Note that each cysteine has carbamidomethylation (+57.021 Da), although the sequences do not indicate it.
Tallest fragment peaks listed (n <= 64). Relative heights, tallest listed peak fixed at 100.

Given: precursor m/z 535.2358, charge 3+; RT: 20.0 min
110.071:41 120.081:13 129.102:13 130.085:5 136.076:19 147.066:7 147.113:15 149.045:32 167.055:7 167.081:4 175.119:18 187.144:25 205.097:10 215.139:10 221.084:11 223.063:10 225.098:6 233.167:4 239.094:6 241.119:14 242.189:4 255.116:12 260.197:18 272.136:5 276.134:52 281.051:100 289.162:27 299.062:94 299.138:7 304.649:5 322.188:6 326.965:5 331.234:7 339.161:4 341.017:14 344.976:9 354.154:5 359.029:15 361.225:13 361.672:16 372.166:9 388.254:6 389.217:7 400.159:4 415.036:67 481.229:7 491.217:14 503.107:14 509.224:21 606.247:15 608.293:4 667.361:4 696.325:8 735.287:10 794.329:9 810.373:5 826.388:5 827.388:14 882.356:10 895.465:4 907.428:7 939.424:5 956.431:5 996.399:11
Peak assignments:
m/z 175.119: y(1) +R
m/z 289.162: y(2) +N
m/z 491.217: y(4) +SD
m/z 606.247: y(5) +D
m/z 735.287: y(6) +E
m/z 882.356: y(7) +F
m/z 996.399: y(8) +N
m/z 225.098: b(2) +HS
m/z 372.166: b(3) +F
m/z 509.224: b(4) +H
m/z 255.116: b(4)++
m/z 608.293: b(5) +V
m/z 304.649: b(5)++
m/z 361.672: b(6)++ +N
m/z 272.136: y(2)-NH3
m/z 354.154: b(3)-H2O
m/z 481.229: a(4)
m/z 110.071: Imm-H
m/z 120.081: Imm-F
Proposed sequence: HSFHVNFEDSDNR - confident
Molecular formula: C68H94N22O24
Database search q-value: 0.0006
Specificity: one end was not made by the enzyme
Order taken from the database: H1-S2, S10-D11

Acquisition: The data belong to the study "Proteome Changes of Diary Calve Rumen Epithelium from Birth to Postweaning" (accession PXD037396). This one is from Bos taurus. Digestion: trypsin. Acquisition details: instrument Q Exactive HF, fragmentation HCD.